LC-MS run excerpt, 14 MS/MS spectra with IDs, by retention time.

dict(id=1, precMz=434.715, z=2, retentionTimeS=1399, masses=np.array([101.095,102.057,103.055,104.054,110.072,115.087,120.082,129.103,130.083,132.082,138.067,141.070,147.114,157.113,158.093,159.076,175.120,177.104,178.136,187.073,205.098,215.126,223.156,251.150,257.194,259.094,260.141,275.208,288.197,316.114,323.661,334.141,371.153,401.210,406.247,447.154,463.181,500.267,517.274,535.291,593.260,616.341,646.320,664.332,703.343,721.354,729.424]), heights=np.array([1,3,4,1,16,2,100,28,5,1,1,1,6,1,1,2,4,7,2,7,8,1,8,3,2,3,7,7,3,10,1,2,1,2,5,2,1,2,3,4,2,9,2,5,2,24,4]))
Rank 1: FGEEMKK (confidence 0.99)
Modifications: none; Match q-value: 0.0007; Precursor neutral mass: 867.415 Da
Assigned peaks: {"104.054": "immonium M", "120.082": "immonium F", "129.103": "y(1)-H2O", "147.114": "y(1)", "159.076": "int GE-CO", "177.104": "a(2)", "187.073": "int GE", "205.098": "b(2)", "259.094": "int EE", "260.141": "int MK", "275.208": "y(2)", "316.114": "int GEE", "323.661": "y(5)-H2O^2", "334.141": "b(3)", "406.247": "y(3)", "447.154": "int GEEM", "463.181": "b(4)", "517.274": "y(4)-H2O", "535.291": "y(4)", "646.320": "y(5)-H2O", "664.332": "y(5)", "703.343": "y(6)-H2O", "721.354": "y(6)"}

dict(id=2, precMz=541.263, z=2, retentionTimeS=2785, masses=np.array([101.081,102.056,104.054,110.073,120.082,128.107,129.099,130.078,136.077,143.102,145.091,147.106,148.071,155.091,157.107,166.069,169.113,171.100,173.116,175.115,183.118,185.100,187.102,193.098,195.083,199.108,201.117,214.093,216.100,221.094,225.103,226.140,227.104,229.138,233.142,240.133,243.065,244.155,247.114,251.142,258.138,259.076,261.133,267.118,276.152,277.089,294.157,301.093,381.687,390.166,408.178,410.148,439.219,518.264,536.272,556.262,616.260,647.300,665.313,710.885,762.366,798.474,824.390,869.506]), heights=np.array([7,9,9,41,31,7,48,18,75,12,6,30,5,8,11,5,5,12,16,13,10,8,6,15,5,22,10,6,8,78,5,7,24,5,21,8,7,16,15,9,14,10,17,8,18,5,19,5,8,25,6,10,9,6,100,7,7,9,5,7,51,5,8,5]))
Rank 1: YGVPEPYEK (confidence 0.99)
Modifications: none; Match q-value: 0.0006; Precursor neutral mass: 1080.511 Da
Assigned peaks: {"102.056": "immonium E", "136.077": "immonium Y", "193.098": "a(2)", "221.094": "b(2)", "276.152": "y(2)", "381.687": "y(6)^2", "390.166": "int EPY", "439.219": "y(3)", "518.264": "y(4)-H2O", "536.272": "y(4)", "616.260": "int PEPYE", "647.300": "y(5)-H2O", "665.313": "y(5)", "762.366": "y(6)"}

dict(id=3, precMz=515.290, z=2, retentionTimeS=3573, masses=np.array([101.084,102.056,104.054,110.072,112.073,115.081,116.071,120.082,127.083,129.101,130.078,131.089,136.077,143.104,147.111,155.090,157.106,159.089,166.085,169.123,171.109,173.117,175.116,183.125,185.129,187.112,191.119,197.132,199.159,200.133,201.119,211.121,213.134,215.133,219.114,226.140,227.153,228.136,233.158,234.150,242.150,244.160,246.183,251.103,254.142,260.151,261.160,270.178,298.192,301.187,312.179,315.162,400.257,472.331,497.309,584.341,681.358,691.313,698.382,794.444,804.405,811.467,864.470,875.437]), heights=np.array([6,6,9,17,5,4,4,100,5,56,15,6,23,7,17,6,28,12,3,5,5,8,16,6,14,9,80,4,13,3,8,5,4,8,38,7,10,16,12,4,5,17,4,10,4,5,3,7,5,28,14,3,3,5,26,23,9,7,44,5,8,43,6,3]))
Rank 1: AFLNSPVGPK (confidence 0.99)
Modifications: none; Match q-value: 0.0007; Precursor neutral mass: 1028.565 Da
Assigned peaks: {"120.082": "immonium F", "129.101": "y(1)-H2O", "147.111": "y(1)", "191.119": "a(2)", "219.114": "b(2)", "228.136": "int LN", "261.160": "int FL", "301.187": "y(3)", "400.257": "y(4)", "497.309": "y(5)", "584.341": "y(6)", "681.358": "y(7)-NH3", "698.382": "y(7)", "794.444": "y(8)-NH3", "811.467": "y(8)"}

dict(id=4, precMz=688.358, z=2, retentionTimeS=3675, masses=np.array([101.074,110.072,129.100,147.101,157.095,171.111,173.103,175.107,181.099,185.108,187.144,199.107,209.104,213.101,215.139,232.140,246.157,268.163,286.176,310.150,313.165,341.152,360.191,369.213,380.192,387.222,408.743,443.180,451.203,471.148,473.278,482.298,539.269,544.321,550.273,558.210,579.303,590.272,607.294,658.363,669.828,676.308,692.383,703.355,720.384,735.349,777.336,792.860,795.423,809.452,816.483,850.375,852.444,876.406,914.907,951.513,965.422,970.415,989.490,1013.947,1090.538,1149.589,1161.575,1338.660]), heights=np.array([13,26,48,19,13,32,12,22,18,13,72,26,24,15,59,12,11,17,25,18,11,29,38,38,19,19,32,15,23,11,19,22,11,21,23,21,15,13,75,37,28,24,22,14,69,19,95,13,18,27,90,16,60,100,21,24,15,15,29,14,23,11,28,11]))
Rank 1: TLATIVGSEEEAR (confidence 0.99)
Modifications: none; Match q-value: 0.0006; Precursor neutral mass: 1374.701 Da
Assigned peaks: {"187.144": "a(2)", "215.139": "b(2)", "246.157": "y(2)", "268.163": "b(3)-H2O", "286.176": "b(3)", "369.213": "b(4)-H2O", "387.222": "b(4)", "482.298": "b(5)-H2O", "777.336": "y(7)", "876.406": "y(8)", "989.490": "y(9)", "1090.538": "y(10)", "1161.575": "y(11)"}

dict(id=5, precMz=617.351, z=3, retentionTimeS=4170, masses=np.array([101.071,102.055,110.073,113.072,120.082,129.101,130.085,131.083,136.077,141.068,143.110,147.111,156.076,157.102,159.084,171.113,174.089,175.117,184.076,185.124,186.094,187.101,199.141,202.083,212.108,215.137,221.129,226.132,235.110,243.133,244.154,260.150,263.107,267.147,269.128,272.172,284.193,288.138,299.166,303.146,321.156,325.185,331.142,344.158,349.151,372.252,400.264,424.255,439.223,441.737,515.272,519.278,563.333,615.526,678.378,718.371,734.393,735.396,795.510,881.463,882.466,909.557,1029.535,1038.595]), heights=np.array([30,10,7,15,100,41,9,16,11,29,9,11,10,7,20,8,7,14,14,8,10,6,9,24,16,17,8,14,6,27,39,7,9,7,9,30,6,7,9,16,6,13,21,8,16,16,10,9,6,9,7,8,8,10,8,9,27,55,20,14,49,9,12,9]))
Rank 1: GTQGIIEIENPNLVKPK (confidence 0.90)
Modifications: none; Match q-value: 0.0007; Precursor neutral mass: 1849.031 Da
Assigned peaks: {"101.071": "immonium Q", "102.055": "immonium E", "129.101": "y(1)-H2O", "130.085": "y(1)-NH3", "131.083": "a(2)", "141.068": "b(2)-H2O", "147.111": "y(1)", "269.128": "b(3)-H2O", "284.193": "y(5)-NH3^2", "344.158": "b(4)", "439.223": "b(5)-H2O", "795.510": "y(7)", "909.557": "y(8)", "1038.595": "y(9)"}

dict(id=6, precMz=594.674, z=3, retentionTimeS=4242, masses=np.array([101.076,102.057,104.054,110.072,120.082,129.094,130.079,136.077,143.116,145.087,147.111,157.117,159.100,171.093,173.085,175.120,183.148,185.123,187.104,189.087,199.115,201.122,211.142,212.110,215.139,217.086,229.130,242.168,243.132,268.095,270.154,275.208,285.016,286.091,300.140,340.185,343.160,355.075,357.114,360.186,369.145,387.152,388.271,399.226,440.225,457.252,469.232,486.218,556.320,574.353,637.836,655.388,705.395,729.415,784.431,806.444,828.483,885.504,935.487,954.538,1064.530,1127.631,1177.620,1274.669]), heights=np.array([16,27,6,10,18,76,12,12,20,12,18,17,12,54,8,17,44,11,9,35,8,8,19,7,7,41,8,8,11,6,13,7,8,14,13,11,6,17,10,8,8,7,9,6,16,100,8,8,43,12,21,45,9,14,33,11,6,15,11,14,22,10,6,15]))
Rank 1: VKETTGIVGLEVVPNAR (confidence 0.99)
Modifications: none; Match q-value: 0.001; Precursor neutral mass: 1781.000 Da
Assigned peaks: {"102.057": "immonium E", "175.120": "y(1)", "211.142": "b(2)-NH3", "229.130": "y(4)^2", "270.154": "y(5)-NH3^2", "340.185": "b(3)-NH3", "399.226": "int VGLE", "440.225": "y(4)-NH3", "457.252": "y(4)", "556.320": "y(5)", "655.388": "y(6)", "729.415": "b(7)", "784.431": "y(7)", "828.483": "b(8)", "885.504": "b(9)", "954.538": "y(9)", "1127.631": "b(11)"}
Likely interfering peptide: TDTSVPIEETMGELKK [z=3] - y(1) 147.111, y(2) 275.208, y(5) 574.353, y(6) 705.395, y(7) 806.444, y(8) 935.487, y(9) 1064.530, y(10) 1177.620, y(11) 1274.669

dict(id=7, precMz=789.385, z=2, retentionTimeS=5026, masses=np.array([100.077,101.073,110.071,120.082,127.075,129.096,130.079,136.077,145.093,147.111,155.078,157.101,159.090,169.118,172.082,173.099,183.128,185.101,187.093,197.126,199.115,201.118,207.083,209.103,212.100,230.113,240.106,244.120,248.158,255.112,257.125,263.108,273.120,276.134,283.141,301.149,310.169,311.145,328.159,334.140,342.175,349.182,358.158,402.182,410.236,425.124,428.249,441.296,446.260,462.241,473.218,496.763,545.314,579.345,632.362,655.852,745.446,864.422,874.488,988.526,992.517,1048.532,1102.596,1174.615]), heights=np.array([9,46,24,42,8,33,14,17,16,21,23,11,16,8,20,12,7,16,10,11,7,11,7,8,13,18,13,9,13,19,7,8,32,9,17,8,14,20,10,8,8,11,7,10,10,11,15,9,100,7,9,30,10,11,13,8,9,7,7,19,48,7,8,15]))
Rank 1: GNTMWNELSVPTTK (confidence 0.99)
Modifications: none; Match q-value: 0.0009; Precursor neutral mass: 1576.755 Da
Assigned peaks: {"147.111": "y(1)", "159.090": "immonium W", "248.158": "y(2)", "255.112": "b(3)-H2O", "273.120": "b(3)", "428.249": "y(4)-H2O", "446.260": "y(4)", "632.362": "y(6)", "745.446": "y(7)", "874.488": "y(8)", "988.526": "y(9)", "1174.615": "y(10)"}

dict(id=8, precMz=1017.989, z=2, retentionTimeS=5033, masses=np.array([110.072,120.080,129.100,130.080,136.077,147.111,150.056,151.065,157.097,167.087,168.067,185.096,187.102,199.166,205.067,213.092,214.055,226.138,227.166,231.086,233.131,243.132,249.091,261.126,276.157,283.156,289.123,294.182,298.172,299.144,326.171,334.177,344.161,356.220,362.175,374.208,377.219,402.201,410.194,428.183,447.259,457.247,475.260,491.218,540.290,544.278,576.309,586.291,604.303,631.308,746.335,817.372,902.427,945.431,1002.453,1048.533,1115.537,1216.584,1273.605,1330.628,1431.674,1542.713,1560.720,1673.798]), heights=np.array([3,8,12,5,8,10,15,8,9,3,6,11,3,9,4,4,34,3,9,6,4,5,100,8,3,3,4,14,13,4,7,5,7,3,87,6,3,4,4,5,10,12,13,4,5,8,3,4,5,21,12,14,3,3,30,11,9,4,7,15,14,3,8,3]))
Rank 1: TM[Oxidation]LLETGGTIGQADSSYFK (confidence 0.99)
Modifications: oxidation on M2; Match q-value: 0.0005; Precursor neutral mass: 2033.963 Da
Assigned peaks: {"120.080": "immonium F", "136.077": "immonium Y", "147.111": "y(1)", "233.131": "int M[Oxidation]L-CO", "243.132": "int LE", "249.091": "b(2)", "261.126": "int M[Oxidation]L", "294.182": "y(2)", "334.177": "a(3)", "344.161": "b(3)-H2O", "356.220": "int LLE", "362.175": "b(3)", "374.208": "int M[Oxidation]LL", "457.247": "y(3)", "475.260": "b(4)", "544.278": "y(4)", "576.309": "a(5)", "586.291": "b(5)-H2O", "604.303": "b(5)", "631.308": "y(5)", "746.335": "y(6)", "817.372": "y(7)", "902.427": "b(9)-H2O", "945.431": "y(8)", "1002.453": "y(9)", "1115.537": "y(10)", "1216.584": "y(11)", "1273.605": "y(12)", "1330.628": "y(13)", "1431.674": "y(14)", "1542.713": "y(15)-H2O", "1560.720": "y(15)", "1673.798": "y(16)"}

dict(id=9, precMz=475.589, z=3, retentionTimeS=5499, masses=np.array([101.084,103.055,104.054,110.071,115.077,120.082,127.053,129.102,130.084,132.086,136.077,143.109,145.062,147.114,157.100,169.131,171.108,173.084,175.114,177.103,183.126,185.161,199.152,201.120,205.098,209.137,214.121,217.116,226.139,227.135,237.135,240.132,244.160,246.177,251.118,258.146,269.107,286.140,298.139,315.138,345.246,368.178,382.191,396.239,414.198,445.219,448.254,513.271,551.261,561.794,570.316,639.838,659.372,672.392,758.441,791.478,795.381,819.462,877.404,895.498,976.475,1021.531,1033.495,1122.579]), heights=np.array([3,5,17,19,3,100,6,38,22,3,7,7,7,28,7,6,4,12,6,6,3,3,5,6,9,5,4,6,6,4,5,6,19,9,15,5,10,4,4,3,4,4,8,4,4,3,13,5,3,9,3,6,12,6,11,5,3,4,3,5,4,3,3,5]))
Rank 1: DGLLMHVAQDVVK (confidence 0.99)
Modifications: none; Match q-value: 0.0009; Precursor neutral mass: 1423.745 Da
Assigned peaks: {"104.054": "immonium M", "110.071": "immonium H", "129.102": "y(1)-H2O", "130.084": "y(1)-NH3", "145.062": "a(2)", "147.114": "y(1)", "246.177": "y(2)", "258.146": "a(3)", "286.140": "b(3)", "345.246": "y(3)", "368.178": "int MHV", "382.191": "int LMH", "414.198": "int VAQD", "448.254": "y(8)^2", "570.316": "y(10)^2", "639.838": "b(12)^2", "659.372": "y(6)", "758.441": "y(7)", "895.498": "y(8)"}

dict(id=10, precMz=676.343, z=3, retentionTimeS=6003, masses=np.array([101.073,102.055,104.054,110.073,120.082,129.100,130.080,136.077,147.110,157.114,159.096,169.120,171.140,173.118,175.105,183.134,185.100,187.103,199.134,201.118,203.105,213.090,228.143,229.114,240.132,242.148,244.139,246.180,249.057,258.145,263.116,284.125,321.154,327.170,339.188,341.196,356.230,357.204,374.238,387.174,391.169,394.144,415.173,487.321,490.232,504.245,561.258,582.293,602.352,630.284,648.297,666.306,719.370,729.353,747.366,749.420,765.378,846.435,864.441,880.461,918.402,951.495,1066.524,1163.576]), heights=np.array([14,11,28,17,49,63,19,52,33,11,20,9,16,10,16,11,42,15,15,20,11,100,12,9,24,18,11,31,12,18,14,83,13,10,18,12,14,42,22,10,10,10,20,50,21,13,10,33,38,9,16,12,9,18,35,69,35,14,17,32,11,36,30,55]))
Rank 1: EKTGYSVVPDAMFDIQVK (confidence 0.99)
Modifications: none; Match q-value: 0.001; Precursor neutral mass: 2026.007 Da
Assigned peaks: {"102.055": "a(1)", "104.054": "immonium M", "120.082": "immonium F", "136.077": "immonium Y", "147.110": "y(1)", "240.132": "b(2)-H2O", "242.148": "int IQ", "246.180": "y(2)", "258.145": "b(2)", "284.125": "int PDA", "356.230": "y(3)-H2O", "374.238": "y(3)", "394.144": "int MFD", "487.321": "y(4)", "504.245": "int FDIQ", "561.258": "b(5)-H2O", "582.293": "y(10)^2", "602.352": "y(5)", "648.297": "b(6)-H2O", "666.306": "b(6)", "747.366": "b(7)-H2O", "749.420": "y(6)", "765.378": "b(7)", "846.435": "b(8)-H2O", "864.441": "b(8)", "880.461": "y(7)", "951.495": "y(8)", "1066.524": "y(9)", "1163.576": "y(10)"}

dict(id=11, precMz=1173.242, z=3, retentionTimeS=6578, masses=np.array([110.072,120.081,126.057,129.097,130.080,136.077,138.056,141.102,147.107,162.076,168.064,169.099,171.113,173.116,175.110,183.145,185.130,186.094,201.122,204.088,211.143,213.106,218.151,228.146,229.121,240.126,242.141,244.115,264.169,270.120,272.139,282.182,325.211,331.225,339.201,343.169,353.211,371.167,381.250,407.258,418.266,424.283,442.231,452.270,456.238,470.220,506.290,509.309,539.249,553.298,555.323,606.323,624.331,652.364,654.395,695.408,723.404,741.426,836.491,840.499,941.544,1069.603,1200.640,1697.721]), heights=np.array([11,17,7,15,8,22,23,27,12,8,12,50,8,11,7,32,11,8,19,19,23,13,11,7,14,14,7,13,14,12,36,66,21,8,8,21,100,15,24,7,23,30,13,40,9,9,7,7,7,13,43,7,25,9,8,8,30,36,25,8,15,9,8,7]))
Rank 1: APIAVGDVIPDGTVSYFDEQDQMQTVSVHSLAK (confidence 0.90)
Modifications: none; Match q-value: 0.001; Precursor neutral mass: 3516.704 Da
Assigned peaks: {"110.072": "immonium H", "120.081": "immonium F", "136.077": "immonium Y", "141.102": "a(2)", "169.099": "b(2)", "171.113": "int AV", "185.130": "int IA", "201.122": "y(2)-NH3", "211.143": "int PI", "218.151": "y(2)", "264.169": "b(3)-H2O", "282.182": "b(3)", "381.250": "int PIAV", "418.266": "y(4)", "509.309": "b(6)", "553.298": "int PIAVGD", "555.323": "y(5)", "606.323": "b(7)-H2O", "624.331": "b(7)", "654.395": "y(6)", "695.408": "a(8)", "723.404": "b(8)", "741.426": "y(7)", "836.491": "b(9)", "840.499": "y(8)", "941.544": "y(9)", "1069.603": "y(10)", "1200.640": "y(11)"}

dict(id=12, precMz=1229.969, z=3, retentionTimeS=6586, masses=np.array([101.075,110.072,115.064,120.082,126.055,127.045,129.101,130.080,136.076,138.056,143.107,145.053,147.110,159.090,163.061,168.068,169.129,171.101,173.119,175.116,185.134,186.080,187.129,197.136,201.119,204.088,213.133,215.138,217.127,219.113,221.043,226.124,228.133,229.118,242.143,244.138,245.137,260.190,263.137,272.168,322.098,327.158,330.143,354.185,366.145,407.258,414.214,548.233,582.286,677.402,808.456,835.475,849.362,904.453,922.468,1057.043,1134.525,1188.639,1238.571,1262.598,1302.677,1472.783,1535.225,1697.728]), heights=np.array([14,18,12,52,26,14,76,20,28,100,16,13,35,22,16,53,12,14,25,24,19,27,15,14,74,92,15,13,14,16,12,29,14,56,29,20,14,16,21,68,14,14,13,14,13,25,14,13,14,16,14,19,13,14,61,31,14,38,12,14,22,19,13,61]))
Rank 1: FAAEEFKVPPQTSAIITNDGVGINPQQSAGNVFLK (confidence 0.90)
Modifications: none; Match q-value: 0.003; Precursor neutral mass: 3686.885 Da
Assigned peaks: {"120.082": "immonium F", "129.101": "y(1)-H2O", "219.113": "b(2)", "407.258": "y(3)", "548.233": "b(5)", "677.402": "y(6)", "835.475": "y(8)", "904.453": "b(8)-H2O", "922.468": "b(8)", "1188.639": "y(11)", "1302.677": "y(12)", "1472.783": "y(14)"}

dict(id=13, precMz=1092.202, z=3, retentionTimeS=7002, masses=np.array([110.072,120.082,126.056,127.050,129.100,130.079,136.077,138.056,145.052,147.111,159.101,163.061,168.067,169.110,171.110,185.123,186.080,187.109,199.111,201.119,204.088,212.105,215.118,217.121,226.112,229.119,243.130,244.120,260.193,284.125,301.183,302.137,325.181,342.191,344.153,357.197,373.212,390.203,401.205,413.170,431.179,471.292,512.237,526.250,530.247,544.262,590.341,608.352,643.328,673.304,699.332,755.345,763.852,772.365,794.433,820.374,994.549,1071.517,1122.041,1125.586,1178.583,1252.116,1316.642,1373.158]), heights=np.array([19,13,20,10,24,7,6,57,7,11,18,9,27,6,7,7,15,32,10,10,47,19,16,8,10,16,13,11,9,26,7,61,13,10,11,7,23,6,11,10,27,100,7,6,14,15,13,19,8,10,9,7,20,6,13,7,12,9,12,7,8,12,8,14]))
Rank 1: VSDVELEFLTGSNKIDDESAMSLWHPNLK (confidence 0.99)
Modifications: none; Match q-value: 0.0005; Precursor neutral mass: 3273.584 Da
Assigned peaks: {"110.072": "immonium H", "120.082": "immonium F", "147.111": "y(1)", "187.109": "b(2)", "229.119": "int VE", "260.193": "y(2)", "284.125": "b(3)-H2O", "302.137": "b(3)", "390.203": "int LEF", "401.205": "b(4)", "431.179": "int SDVE", "471.292": "y(4)", "512.237": "b(5)-H2O", "530.247": "b(5)", "608.352": "y(5)", "643.328": "b(6)", "772.365": "b(7)", "794.433": "y(6)", "994.549": "y(8)", "1071.517": "y(19)^2", "1122.041": "y(20)^2", "1125.586": "y(9)", "1178.583": "y(21)^2", "1252.116": "y(22)^2", "1316.642": "y(23)^2"}

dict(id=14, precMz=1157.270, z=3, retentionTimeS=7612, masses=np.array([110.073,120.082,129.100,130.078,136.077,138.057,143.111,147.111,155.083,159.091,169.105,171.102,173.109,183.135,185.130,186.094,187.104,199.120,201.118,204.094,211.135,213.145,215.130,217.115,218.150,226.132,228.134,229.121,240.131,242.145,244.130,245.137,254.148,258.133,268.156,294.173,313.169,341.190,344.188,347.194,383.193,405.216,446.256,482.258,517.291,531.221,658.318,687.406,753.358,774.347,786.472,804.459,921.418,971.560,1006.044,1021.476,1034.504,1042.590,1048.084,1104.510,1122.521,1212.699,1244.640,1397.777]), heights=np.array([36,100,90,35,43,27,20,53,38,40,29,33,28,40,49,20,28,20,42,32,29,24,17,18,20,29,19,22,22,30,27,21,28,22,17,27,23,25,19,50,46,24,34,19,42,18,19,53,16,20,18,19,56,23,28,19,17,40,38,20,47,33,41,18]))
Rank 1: IPGHPENFETPGVEVTTGPLGQGIANAVGLAVAEK (confidence 0.90)
Modifications: none; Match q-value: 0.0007; Precursor neutral mass: 3468.788 Da
Assigned peaks: {"110.073": "immonium H", "120.082": "immonium F", "147.111": "y(1)", "228.134": "int AVG", "254.148": "int PGV", "347.194": "y(3)", "383.193": "int PGVE", "446.256": "y(4)", "482.258": "int PGVEV", "517.291": "y(5)", "687.406": "y(7)", "786.472": "y(8)", "804.459": "y(17)^2", "971.560": "y(10)", "1021.476": "b(9)", "1042.590": "y(11)", "1048.084": "y(22)^2", "1104.510": "b(10)-H2O", "1122.521": "b(10)", "1212.699": "y(13)", "1397.777": "y(15)"}

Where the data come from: Species sampled: Solanum tuberosum. Conditions of this sample: material: tuber tissue. The sample was digested using trypsin. Spectra from Q Exactive.